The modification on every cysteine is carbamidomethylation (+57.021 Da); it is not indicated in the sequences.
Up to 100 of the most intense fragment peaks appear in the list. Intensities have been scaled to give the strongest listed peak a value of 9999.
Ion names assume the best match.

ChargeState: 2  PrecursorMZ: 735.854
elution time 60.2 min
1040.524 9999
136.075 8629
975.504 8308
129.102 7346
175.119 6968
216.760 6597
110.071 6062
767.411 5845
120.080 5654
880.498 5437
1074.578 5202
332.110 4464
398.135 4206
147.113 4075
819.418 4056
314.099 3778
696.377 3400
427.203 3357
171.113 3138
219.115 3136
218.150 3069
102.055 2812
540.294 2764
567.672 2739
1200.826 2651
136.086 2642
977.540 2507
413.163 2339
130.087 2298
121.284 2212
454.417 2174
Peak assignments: y8 (1040.52) | y1 (175.12) | imm(H) (110.07) | y6 (767.41) | y7 (880.50) | b3 (332.11) | b3-H2O (314.10) | y5 (696.38) | y3 (427.20) | y4 (540.29) | b4-H2O (413.16)
Sequences that fit:
1. DDTVCLAK(+27.99)LHDR, probability 90%
Explained intensity: 39%
Bonds covered: 8 of 11
Protein: Serotransferrin (TF, P02787)
Protein's organism: Homo sapiens
Stretches of unproven order: D1-T3, H10-D11

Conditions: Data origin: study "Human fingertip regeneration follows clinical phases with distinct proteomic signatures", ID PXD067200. The sample under study is from Homo sapiens. The sample: material: wound fluid; clinical group: fingertip amputation wound; treatment: silicone finger cap. Digestion of the proteins employed trypsin. Data were collected on Q Exactive HF.